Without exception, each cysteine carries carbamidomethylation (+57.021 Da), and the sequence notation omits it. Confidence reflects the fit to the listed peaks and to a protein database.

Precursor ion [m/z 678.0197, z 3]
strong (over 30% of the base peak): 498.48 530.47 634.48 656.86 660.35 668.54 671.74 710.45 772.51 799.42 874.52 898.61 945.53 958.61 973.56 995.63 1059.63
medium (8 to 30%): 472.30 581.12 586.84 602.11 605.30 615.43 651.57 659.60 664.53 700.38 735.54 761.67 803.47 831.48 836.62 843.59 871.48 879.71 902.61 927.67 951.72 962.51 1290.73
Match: IDGFRVDAVPYGHM(ox)LVAR (high)
Modifications: oxidation on M14
Calculated mass: 2031.0360 Da
Share of listed intensity explained: 36%
Backbone bonds with an ion: 8 of 17
Observed mass: 2031.037 Da
Stretches of unproven order: I1-D2, G3-D7, M14-R18
Annotation:
m/z 973.56: b9
m/z 530.47: y9++
m/z 874.52: b8
m/z 1059.63: y9
m/z 799.42: y7
m/z 803.47: b7
m/z 902.61: y16++
m/z 602.11: y16+++
m/z 962.51: y8
m/z 605.30: y5
m/z 615.43: y11++
m/z 1290.73: b12

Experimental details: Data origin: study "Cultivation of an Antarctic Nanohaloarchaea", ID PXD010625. Conditions of this sample: run type: fraction series; organism: Candidatus Nanohaloarchaeum antarcticus with Halorubrum lacusprofundi (enrichment co-culture); material: cells (whole cell protein extract); extract: SDS-PAGE gel slice, in-gel trypsin digest; fraction: gel slice 95-175 kDa. The protease used was trypsin. Instrument for these spectra: Orbitrap Fusion Lumos. Expect fragment mass errors of up to 0.5 m/z.